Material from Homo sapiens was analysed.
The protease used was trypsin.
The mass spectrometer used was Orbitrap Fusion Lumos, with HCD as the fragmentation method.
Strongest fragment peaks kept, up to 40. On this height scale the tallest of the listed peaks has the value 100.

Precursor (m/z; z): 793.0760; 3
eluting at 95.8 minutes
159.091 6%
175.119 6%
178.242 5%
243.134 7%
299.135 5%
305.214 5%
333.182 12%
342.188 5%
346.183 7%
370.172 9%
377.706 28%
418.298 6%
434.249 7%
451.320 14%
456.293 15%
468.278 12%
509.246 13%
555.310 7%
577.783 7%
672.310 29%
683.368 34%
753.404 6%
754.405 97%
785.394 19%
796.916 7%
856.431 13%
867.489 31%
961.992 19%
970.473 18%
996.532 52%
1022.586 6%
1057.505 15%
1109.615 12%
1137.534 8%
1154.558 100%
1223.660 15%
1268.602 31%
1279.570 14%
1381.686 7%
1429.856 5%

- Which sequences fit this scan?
  1. [TMTpro]-YSQAIELNPSNAIYYGNR [0.99]

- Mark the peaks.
  175.119 → y1
243.134 → int IE
299.135 → int NPS
305.214 → tag ion
346.183 → y3
370.172 → int PSNA
468.278 → b1
509.246 → y4
555.310 → b2
577.783 → y10^2+
672.310 → y5
683.368 → b3
754.405 → b4
785.394 → y6
856.431 → y7
867.489 → b5
970.473 → y8
996.532 → b6
1057.505 → y9
1109.615 → b7
1137.534 → y10-NH3
1154.558 → y10
1223.660 → b8
1268.602 → y11
1381.686 → y12

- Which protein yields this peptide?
  Serine/threonine-protein phosphatase 5 (PPP5C, P53041), residues 51 to 68.